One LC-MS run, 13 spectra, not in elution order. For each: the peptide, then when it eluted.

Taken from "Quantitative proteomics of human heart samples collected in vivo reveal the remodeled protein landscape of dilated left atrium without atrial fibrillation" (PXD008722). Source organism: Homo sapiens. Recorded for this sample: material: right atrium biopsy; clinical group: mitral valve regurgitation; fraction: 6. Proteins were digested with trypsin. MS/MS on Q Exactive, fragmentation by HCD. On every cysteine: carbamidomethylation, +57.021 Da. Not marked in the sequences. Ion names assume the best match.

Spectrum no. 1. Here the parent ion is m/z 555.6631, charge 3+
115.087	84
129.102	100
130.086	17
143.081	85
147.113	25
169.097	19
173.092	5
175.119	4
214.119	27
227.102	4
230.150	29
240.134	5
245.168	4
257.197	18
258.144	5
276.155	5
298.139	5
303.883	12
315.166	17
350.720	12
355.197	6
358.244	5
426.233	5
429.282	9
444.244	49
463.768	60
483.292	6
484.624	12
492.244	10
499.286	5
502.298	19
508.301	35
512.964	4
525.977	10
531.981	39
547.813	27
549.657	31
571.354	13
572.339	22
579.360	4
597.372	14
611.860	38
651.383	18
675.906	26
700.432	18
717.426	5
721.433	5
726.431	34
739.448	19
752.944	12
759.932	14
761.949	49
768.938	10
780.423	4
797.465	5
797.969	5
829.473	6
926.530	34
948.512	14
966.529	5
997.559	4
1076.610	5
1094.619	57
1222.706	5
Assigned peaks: a2 = 115.087, y1-H2O = 129.102, y1-NH3 = 130.086, b2 = 143.081, y1 = 147.113, int(PA) = 169.097, int(AT) = 173.092, b3 = 214.119, int(PE) = 227.102, int(TK) = 230.150, int(KK) = 257.197, y2-H2O = 258.144, y2 = 276.155, int(APE) = 298.139, b4 = 315.166, y6^2+ = 350.720, int(PEK) = 355.197, int(TKK) = 358.244, b5-NH3 = 426.233, int(ATKK) = 429.282, y4 = 444.244, y8^2+ = 463.768, int(PEKK) = 483.292, y13^3+ = 484.624, y9^2+ = 499.286, y14^3+ = 508.301, y15^3+ = 531.981, y10^2+ = 547.813, precursor-H2O^3+ = 549.657, b6 = 571.354, y5 = 572.339, y11^2+ = 611.860, b7-NH3 = 651.383, y12^2+ = 675.906, y6 = 700.432, y13-H2O^2+ = 717.426, b8-H2O = 721.433, y13^2+ = 726.431, b8 = 739.448, y14-H2O^2+ = 752.944, b15^2+ = 759.932, y14^2+ = 761.949, y15^2+ = 797.465, y15^2+ iso1 = 797.969, y7 = 829.473, y8 = 926.530, b10-NH3 = 948.512, y9 = 997.559, b11-NH3 = 1076.610, y10 = 1094.619, y11 = 1222.706
Putative peptide: AAATKKPAPEKKPAEK, 0.99
RT: 5.1 min

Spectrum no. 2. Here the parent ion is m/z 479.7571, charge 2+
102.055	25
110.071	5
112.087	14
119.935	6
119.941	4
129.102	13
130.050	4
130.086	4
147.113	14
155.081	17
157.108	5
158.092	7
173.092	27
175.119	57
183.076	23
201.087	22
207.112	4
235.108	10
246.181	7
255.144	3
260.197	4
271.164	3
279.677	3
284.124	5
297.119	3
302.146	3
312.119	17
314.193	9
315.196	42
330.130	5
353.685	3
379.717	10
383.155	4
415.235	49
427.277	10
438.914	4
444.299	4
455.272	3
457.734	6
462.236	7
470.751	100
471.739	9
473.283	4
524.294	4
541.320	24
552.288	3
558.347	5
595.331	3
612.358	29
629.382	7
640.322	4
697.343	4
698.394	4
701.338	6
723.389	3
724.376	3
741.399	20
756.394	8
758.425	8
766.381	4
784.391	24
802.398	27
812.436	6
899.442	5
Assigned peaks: a1 = 102.055, imm R-NH3 = 112.087, y1-H2O = 157.108, y1-NH3 = 158.092, a2 = 173.092, y1 = 175.119, b2-H2O = 183.076, b2 = 201.087, y4-NH3^2+ = 271.164, y4^2+ = 279.677, b3-H2O = 312.119, y2-NH3 = 314.193, y5^2+ = 315.196, b3 = 330.130, y6^2+ = 379.717, b4-H2O = 383.155, y7^2+ = 415.235, y3-NH3 = 427.277, y3 = 444.299, int(ANLR) = 455.272, precursor-H2O^2+ = 470.751, y4-NH3 = 541.320, y4 = 558.347, y5-NH3 = 612.358, y5 = 629.382, y6-NH3 = 741.399, a7 = 756.394, y6 = 758.425, b7-H2O = 766.381, b7 = 784.391, y7-NH3 = 812.436
Putative peptide: EAEANLRR, 0.99
RT: 6.9 min

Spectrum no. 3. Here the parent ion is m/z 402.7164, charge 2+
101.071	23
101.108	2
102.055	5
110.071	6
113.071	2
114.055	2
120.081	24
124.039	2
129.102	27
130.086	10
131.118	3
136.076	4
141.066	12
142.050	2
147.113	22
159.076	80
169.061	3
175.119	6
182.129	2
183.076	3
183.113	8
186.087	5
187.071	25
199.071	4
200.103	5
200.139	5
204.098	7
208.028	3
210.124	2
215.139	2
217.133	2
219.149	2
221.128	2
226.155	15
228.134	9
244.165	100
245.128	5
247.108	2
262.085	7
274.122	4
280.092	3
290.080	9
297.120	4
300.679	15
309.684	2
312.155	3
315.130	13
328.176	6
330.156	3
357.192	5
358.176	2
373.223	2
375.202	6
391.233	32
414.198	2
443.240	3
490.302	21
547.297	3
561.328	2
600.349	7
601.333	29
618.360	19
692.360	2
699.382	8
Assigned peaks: imm Q = 101.071, imm K = 101.108, imm F = 120.081, y1-H2O = 129.102, y1-NH3 = 130.086, y1 = 147.113, a2 = 159.076, b2-H2O = 169.061, b2 = 187.071, int(AQ) = 200.103, int(QV-CO) = 200.139, int(FP-CO) = 217.133, y2-H2O = 226.155, int(QV) = 228.134, y2 = 244.165, int(FP) = 245.128, b3-H2O = 297.120, y5^2+ = 309.684, b3 = 315.130, y3-H2O = 373.223, int(QVF) = 375.202, y3 = 391.233, b4 = 414.198, y4 = 490.302, y5-NH3 = 601.333, y5 = 618.360
Putative peptide: DAQVFPK, 0.99
RT: 19.3 min

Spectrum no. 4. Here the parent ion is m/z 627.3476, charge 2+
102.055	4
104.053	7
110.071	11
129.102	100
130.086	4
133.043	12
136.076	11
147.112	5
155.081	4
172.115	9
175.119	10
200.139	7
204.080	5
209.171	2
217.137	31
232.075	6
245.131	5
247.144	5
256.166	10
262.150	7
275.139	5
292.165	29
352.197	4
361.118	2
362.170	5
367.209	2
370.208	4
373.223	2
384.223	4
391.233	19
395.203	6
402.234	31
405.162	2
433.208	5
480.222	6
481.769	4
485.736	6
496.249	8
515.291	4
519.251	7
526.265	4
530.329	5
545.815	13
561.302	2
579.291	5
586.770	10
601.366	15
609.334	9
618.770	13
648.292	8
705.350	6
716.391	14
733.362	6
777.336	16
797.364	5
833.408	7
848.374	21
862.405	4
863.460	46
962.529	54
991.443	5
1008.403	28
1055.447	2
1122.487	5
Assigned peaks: y1-H2O = 129.102, y1-NH3 = 130.086, imm Y = 136.076, y1 = 147.112, y2-H2O = 200.139, b2-NH3 = 275.139, b2 = 292.165, int(VFD) = 362.170, b3-H2O = 373.223, y4-H2O = 384.223, b3 = 391.233, y4 = 402.234, int(VFDA) = 433.208, y9^2+ = 481.769, y5 = 530.329, y10^2+ = 545.815, y6 = 601.366, y7 = 716.391, y8 = 863.460, y9 = 962.529
Putative peptide: YKVFDAKPSAK, 0.99
RT: 15.1 min

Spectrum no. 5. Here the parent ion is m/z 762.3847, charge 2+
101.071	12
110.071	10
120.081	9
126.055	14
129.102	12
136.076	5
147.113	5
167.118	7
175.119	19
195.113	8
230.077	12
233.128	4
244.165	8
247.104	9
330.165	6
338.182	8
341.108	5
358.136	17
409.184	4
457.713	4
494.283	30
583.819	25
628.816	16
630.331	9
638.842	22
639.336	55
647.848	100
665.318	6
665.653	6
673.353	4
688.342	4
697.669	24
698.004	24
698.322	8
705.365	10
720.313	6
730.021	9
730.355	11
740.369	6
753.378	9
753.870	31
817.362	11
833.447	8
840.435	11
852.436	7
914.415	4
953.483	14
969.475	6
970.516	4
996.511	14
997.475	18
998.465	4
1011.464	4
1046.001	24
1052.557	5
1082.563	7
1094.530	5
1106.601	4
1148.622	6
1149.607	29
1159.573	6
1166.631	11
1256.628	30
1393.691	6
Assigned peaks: imm Q = 101.071, imm F = 120.081, imm Y = 136.076, y1 = 175.119, b2 = 230.077, y2 = 338.182, b3-NH3 = 341.108, b3 = 358.136, y3 = 494.283, y9^2+ = 583.819, y10-H2O^2+ = 638.842, y10-NH3^2+ = 639.336, y10^2+ = 647.848, int(PVTFLD) = 673.353, y11^2+ = 705.365, precursor-H2O^2+ = 753.378, precursor-NH3^2+ = 753.870, y6-NH3 = 852.436, y7-NH3 = 953.483, y7 = 970.516, y8-NH3 = 1052.557, y9-H2O = 1148.622, y9-NH3 = 1149.607, y9 = 1166.631
Putative peptide: NDQPVTFLDRYR, 0.99
RT: 36.7 min

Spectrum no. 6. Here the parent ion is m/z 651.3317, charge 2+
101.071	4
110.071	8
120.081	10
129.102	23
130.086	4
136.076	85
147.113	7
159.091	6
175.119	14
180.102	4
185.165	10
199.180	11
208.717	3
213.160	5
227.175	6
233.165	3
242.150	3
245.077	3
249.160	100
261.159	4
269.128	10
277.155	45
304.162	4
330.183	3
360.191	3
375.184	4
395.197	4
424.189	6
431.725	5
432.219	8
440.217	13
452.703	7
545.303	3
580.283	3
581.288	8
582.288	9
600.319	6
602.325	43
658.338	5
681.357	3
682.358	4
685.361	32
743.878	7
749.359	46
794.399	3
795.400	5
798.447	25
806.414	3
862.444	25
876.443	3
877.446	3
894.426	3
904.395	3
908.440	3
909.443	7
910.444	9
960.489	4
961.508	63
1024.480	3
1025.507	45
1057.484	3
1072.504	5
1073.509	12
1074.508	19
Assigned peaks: imm Q = 101.071, imm Y = 136.076, y1 = 175.119, int(IQ) = 242.150, a2 = 249.160, b2 = 277.155, y2 = 304.162, y6^2+ = 375.184, int(YIM[Oxidation]) = 424.189, y7^2+ = 431.725, y3 = 432.219, b3 = 440.217, y4 = 545.303, y5 = 602.325, y6-CH4SO = 685.361, y6 = 749.359, y7-CH4SO = 798.447, y7 = 862.444, y8-CH4SO = 961.508, y8 = 1025.507
Putative peptide: YIYIM[Oxidation]GIQER, 0.99
RT: 36.1 min

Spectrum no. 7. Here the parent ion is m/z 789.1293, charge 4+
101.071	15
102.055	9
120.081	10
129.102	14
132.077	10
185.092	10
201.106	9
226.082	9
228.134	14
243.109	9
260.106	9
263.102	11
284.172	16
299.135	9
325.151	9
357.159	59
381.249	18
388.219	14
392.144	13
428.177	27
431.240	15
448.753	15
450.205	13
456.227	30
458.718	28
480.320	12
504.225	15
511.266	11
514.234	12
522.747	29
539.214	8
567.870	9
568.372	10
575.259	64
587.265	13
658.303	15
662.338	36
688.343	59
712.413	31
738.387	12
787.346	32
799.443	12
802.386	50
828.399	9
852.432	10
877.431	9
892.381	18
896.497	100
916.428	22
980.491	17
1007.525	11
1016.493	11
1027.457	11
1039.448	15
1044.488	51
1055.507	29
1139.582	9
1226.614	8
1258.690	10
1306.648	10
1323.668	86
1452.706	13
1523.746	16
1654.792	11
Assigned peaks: imm Q = 101.071, imm E = 102.055, imm F = 120.081, y1-H2O = 129.102, int(PS) = 185.092, int(LN) = 228.134, int(NQ) = 243.109, int(MQ) = 260.106, y2 = 284.172, int(PSN) = 299.135, int(QPM) = 357.159, int(EPSN) = 428.177, y3 = 431.240, y8^2+ = 448.753, b8-NH3^2+ = 450.205, int(PMQV) = 456.227, b8^2+ = 458.718, b4 = 504.225, b9-NH3^2+ = 514.234, b9^2+ = 522.747, b5 = 575.259, int(PMQVM) = 587.265, int(PMQVMA) = 658.303, y12^2+ = 662.338, b6 = 688.343, y6 = 712.413, b7-CH4SO = 738.387, y7 = 799.443, b7 = 802.386, b8-CH4SO = 852.432, y16^2+ = 877.431, y8 = 896.497, b8 = 916.428, b9-CH4SO = 980.491, y9-H2O = 1007.525, a9 = 1016.493, b9-NH3 = 1027.457, b9 = 1044.488, y19^2+ = 1055.507, y10 = 1139.582, y11 = 1226.614, y12-NH3 = 1306.648, y12 = 1323.668, y13 = 1452.706, y14 = 1523.746, y15 = 1654.792
Putative peptide: M[Oxidation]REAALNNQPMQVMAEPSNEPSPALFHK, 0.99
RT: 40.9 min

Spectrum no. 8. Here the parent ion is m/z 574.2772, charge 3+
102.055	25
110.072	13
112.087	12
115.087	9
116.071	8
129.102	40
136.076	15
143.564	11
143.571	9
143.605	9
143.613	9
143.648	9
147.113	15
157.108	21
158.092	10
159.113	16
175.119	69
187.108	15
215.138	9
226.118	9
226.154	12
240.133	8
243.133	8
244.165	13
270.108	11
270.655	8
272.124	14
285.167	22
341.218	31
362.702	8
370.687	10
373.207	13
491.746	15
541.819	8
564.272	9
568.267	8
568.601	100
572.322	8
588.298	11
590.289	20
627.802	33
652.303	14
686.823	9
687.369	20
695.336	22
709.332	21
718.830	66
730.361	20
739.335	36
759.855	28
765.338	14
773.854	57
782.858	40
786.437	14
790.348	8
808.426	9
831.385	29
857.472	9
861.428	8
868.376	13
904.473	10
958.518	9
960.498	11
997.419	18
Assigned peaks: imm E = 102.055, imm R-NH3 = 112.087, imm Y = 136.076, y1-H2O = 157.108, y1-NH3 = 158.092, y1 = 175.119, int(QP) = 226.118, b2 = 285.167, b5^2+ = 362.702, b7^2+ = 491.746, precursor-H2O^3+ = 568.267, precursor-NH3^3+ = 568.601, b10^2+ = 627.802, y5 = 652.303, b11^2+ = 709.332, y11^2+ = 718.830, y6 = 739.335, b12-NH3^2+ = 765.338, b12^2+ = 773.854, y12^2+ = 782.858, y7 = 868.376, y8 = 997.419
Putative peptide: RQPWREESGQYER, 0.99
RT: 14.3 min

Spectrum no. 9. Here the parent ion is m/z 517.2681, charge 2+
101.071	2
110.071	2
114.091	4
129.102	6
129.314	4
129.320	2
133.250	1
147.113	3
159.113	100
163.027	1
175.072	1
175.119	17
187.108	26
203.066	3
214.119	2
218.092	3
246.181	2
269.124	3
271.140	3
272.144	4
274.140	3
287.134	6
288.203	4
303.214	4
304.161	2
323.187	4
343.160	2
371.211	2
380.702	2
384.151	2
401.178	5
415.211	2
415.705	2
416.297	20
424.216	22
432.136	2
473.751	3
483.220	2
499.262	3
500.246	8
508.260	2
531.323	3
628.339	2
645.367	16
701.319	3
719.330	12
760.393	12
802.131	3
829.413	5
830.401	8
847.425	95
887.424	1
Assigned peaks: y1-H2O = 129.102, y1 = 147.113, a2 = 159.113, int(SD-CO) = 175.072, b2 = 187.108, int(SD) = 203.066, b3 = 274.140, y2 = 303.214, y5^2+ = 323.187, int(NDI) = 343.160, y6^2+ = 380.702, y7-H2O^2+ = 415.211, y7-NH3^2+ = 415.705, y3 = 416.297, y7^2+ = 424.216, int(SDND) = 432.136, y8^2+ = 473.751, int(NDIR) = 499.262, precursor-H2O^2+ = 508.260, y4 = 531.323, y5-NH3 = 628.339, y5 = 645.367, y6 = 760.393, y7-H2O = 829.413, y7-NH3 = 830.401, y7 = 847.425, b8 = 887.424
Putative peptide: SVSDNDIRK, 0.99
RT: 7.6 min

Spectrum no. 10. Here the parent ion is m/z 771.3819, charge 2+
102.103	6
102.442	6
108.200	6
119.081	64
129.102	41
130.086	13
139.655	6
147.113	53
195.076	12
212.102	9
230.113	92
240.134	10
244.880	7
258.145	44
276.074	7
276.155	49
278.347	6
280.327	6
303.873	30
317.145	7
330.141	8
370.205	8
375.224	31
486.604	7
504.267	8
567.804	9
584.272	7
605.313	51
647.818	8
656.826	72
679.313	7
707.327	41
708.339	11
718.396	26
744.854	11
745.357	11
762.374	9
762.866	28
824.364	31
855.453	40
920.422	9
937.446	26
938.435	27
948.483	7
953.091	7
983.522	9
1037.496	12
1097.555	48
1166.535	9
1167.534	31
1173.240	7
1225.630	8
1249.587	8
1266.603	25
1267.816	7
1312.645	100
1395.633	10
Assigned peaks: y1-H2O = 129.102, y1-NH3 = 130.086, y1 = 147.113, b2-H2O = 212.102, b2 = 230.113, y2-H2O = 258.145, y2 = 276.155, b3 = 317.145, int(SQN) = 330.141, y3 = 375.224, y4 = 504.267, b10^2+ = 584.272, y5 = 605.313, y11-H2O^2+ = 647.818, y11^2+ = 656.826, y6 = 718.396, precursor-H2O^2+ = 762.374, precursor-NH3^2+ = 762.866, b7 = 824.364, y7 = 855.453, b8-NH3 = 920.422, b8 = 937.446, y8 = 983.522, y9 = 1097.555, b10 = 1167.534, b11-NH3 = 1249.587, b11 = 1266.603, y11 = 1312.645, b12 = 1395.633
Putative peptide: TQSQNQHITEVEK, 0.99
RT: 10.9 min

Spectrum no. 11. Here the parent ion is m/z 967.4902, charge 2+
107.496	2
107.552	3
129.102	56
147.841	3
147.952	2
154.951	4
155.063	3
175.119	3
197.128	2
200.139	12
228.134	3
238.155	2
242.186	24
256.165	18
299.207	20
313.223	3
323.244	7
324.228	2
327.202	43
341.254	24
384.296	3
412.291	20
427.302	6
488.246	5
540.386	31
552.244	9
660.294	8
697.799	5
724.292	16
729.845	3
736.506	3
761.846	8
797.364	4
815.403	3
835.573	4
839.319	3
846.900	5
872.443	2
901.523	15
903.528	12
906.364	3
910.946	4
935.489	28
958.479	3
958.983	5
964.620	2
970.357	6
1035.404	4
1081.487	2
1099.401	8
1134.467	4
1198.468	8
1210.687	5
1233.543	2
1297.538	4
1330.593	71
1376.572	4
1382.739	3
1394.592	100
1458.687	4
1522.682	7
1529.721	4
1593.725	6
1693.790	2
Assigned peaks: y1 = 175.119, int(PV) = 197.128, int(AK) = 200.139, b2 = 242.186, int(KVA) = 299.207, b3-H2O = 323.244, b3-NH3 = 324.228, b3 = 341.254, a4 = 384.296, b4 = 412.291, int(KVAK) = 427.302, y4-CH4SO = 488.246, b5 = 540.386, y4 = 552.244, y6-CH4SO = 660.294, y12^2+ = 697.799, y6 = 724.292, y13-CH4SO^2+ = 729.845, b7 = 736.506, y13^2+ = 761.846, y14^2+ = 797.364, b8 = 835.573, y7 = 839.319, y15^2+ = 846.900, y8-CH4SO = 906.364, y16^2+ = 910.946, precursor-CH4SO^2+ = 935.489, precursor-H2O^2+ = 958.479, precursor-NH3^2+ = 958.983, b9 = 964.620, y8 = 970.357, y9-CH4SO = 1035.404, y9 = 1099.401, y10-CH4SO = 1134.467, y10 = 1198.468, b11 = 1210.687, y11-CH4SO = 1233.543, y11 = 1297.538, y12-CH4SO = 1330.593, y12-H2O = 1376.572, b13 = 1382.739, y12 = 1394.592, y13-CH4SO = 1458.687, y13 = 1522.682, y14-CH4SO = 1529.721, y14 = 1593.725
Putative peptide: IKVAKPVVEMDGDEM[Oxidation]TR, 0.99
RT: 23.5 min

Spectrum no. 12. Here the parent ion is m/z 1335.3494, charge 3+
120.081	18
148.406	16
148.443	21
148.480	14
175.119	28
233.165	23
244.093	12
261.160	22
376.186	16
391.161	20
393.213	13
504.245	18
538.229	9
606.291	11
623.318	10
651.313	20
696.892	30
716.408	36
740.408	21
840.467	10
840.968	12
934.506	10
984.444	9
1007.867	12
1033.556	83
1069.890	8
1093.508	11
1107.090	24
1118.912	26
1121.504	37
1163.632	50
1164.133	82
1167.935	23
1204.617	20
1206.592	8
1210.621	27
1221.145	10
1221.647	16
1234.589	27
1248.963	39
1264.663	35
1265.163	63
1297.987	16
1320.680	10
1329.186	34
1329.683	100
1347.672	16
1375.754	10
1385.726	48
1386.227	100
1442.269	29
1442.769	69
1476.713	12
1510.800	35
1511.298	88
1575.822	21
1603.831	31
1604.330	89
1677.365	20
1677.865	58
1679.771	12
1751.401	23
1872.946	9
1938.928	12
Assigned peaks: imm F = 120.081, y1 = 175.119, a2 = 233.165, int(DQ) = 244.093, b2 = 261.160, b3 = 376.186, int(FDQ) = 391.161, b4 = 504.245, int(FDQF) = 538.229, a5 = 623.318, b5 = 651.313, y11^2+ = 696.892, y6 = 716.408, y12^2+ = 740.408, y14^2+ = 840.467, y14^2+ iso1 = 840.968, y16^2+ = 934.506, b8 = 984.444, y18^2+ = 1033.556, a9 = 1093.508, y19^2+ = 1107.090, b9 = 1121.504, y20^2+ = 1163.632, y20^2+ iso1 = 1164.133, a10 = 1206.592, y21^2+ = 1221.145, y21^2+ iso1 = 1221.647, b10 = 1234.589, y22^2+ = 1264.663, y22^2+ iso1 = 1265.163, y23-NH3^2+ = 1320.680, y23^2+ = 1329.186, precursor-NH3^3+ = 1329.683, b11 = 1347.672, y11-NH3 = 1375.754, y24^2+ = 1385.726, y24^2+ iso1 = 1386.227, y25^2+ = 1442.269, y25^2+ iso1 = 1442.769, b12 = 1476.713, y26^2+ = 1510.800, y26^2+ iso1 = 1511.298, y28^2+ = 1603.831, y28^2+ iso1 = 1604.330, y29^2+ = 1677.365, y29^2+ iso1 = 1677.865, b16 = 1938.928
Putative peptide: LFDQFFGEHLLESDLFPTSTSLSPFYLRPPSFLR, 0.99
RT: 58.1 min

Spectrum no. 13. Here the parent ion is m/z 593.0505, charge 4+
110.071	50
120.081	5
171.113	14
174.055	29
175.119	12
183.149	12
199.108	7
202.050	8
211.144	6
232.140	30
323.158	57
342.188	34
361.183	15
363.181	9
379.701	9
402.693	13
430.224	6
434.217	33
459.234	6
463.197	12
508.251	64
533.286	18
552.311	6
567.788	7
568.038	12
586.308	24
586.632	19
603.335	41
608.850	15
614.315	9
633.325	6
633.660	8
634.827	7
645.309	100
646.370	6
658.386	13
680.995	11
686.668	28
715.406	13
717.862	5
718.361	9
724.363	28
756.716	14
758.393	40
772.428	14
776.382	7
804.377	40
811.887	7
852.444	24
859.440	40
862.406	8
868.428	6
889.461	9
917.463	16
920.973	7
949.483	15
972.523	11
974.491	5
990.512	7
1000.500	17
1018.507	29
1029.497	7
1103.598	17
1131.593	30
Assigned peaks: imm H = 110.071, imm F = 120.081, a2 = 171.113, y1 = 175.119, b2 = 199.108, y2 = 232.140, y3 = 363.181, y4 = 434.217, y5 = 533.286, y10^2+ = 552.311, y20^4+ = 567.788, y20^4+ iso1 = 568.038, y11^2+ = 608.850, y16^3+ = 614.315, y17^3+ = 633.325, y17^3+ iso1 = 633.660, y6 = 646.370, y12^2+ = 658.386, y18^3+ = 686.668, y13^2+ = 715.406, y19^3+ = 724.363, y20^3+ = 756.716, y14^2+ = 772.428, y15^2+ = 852.444, b15^2+ = 862.406, y16^2+ = 920.973, y17^2+ = 949.483, y18^2+ = 1029.497
Putative peptide: TPLCGHCNNVIRGPFLVAMGR, 0.99
RT: 41.9 min